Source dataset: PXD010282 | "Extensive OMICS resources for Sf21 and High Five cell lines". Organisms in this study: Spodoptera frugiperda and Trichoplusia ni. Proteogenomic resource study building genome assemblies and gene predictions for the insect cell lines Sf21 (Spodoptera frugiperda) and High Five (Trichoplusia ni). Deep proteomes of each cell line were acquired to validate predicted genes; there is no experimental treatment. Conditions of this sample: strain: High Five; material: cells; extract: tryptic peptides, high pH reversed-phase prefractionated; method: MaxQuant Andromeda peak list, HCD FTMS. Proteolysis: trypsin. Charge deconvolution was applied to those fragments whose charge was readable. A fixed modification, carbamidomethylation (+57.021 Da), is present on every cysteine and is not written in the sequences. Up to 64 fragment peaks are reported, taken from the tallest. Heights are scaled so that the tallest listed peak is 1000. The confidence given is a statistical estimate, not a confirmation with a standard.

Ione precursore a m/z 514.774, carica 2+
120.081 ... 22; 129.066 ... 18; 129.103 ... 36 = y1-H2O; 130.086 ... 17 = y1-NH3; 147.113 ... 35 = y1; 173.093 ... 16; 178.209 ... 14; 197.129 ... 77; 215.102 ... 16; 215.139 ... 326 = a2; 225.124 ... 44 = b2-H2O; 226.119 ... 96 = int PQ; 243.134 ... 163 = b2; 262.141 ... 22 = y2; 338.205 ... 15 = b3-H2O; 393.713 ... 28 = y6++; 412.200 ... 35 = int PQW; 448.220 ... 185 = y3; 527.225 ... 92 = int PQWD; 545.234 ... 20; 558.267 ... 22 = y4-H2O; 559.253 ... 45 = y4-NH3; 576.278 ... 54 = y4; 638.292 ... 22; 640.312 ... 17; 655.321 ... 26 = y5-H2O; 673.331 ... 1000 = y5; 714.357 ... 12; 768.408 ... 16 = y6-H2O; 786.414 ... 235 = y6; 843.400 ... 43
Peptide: EILPQWDK
ID confidence: 99%
Modifications: none | Chemical formula: C48H73N11O14 | Calculated mass: 1027.5338 Da | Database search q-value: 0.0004 | Observed mass: 1027.533 Da | Order not shown by the fragments: E1-I2